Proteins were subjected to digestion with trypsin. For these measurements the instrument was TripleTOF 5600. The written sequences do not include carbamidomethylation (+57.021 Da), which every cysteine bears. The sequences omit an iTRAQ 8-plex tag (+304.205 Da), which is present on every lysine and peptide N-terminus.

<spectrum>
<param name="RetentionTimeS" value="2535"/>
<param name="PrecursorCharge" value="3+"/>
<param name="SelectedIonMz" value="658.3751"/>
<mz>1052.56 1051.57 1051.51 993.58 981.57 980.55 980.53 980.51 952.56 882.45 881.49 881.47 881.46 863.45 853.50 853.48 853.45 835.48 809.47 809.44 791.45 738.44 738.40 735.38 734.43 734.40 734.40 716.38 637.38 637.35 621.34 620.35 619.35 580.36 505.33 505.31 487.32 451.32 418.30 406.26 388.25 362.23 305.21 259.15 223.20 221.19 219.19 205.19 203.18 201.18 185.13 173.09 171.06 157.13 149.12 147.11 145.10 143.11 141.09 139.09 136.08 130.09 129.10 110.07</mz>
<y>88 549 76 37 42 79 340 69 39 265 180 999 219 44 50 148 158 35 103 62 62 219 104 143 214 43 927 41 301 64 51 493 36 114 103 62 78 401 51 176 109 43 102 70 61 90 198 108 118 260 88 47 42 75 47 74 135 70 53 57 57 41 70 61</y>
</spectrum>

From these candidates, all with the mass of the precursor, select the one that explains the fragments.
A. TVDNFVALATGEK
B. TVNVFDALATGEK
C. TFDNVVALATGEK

Answer: A (TVDNFVALATGEK). b and y ions matched in the spectrum: 13 for A, 10 for B and 10 for C.

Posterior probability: 99%
Explained peaks:
mz,ion
881.47,b5
734.40,b4
1051.57,b7
620.35,b3
451.32,y1
980.53,b6
637.38,y3
738.44,y4
406.26,b1
580.36,y2
809.47,y5
505.33,b2
305.21,tag ion
185.13,internal AL
487.32,b2-H2O
157.13,internal AL-CO
791.45,y5-H2O
173.09,internal AT
863.45,b5-H2O
716.38,b4-H2O
993.58,y7